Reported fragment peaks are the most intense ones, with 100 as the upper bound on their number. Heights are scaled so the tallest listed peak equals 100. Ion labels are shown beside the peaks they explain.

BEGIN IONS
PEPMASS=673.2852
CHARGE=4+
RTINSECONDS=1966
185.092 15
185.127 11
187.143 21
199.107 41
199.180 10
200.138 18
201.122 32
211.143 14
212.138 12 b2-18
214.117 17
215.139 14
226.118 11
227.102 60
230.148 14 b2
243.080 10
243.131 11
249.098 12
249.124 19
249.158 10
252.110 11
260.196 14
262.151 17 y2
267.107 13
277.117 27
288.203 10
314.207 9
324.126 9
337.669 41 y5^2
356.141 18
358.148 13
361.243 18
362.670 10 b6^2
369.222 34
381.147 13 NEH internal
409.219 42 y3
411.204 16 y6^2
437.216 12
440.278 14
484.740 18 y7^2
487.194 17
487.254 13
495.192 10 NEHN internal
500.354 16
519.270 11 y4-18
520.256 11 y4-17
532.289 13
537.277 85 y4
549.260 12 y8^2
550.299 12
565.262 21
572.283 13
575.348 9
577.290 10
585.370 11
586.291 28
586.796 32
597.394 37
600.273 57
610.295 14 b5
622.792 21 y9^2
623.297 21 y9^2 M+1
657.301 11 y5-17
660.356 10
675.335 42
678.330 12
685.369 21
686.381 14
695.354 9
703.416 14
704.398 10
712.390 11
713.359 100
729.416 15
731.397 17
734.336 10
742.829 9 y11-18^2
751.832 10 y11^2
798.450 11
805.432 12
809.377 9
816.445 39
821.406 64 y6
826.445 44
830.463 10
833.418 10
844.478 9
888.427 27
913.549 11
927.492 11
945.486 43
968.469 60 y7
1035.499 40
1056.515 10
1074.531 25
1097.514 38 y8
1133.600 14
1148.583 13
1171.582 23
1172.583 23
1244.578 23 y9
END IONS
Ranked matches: {"TKNEHNSM(ox)DDEEFEFFHQFSR": 0.99}
Elemental formula: C116H160N32O41S; Theoretical neutral mass: 2689.1139 Da; Precursor error: -0.8 ppm; Bonds covered: 12 of 20; Species: Saccharomyces cerevisiae; Neutral mass: 2689.112 Da; Stretches of unproven order: T1-K2, N3-H5, S7-D10, S20-R21

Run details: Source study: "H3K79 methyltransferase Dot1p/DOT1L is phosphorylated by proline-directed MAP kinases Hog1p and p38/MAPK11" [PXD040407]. The origin of the sample is Saccharomyces cerevisiae. The sample: material: purified Dot1p protein (gel band). The enzyme used for digestion was trypsin. Which instrument? Q Exactive HF.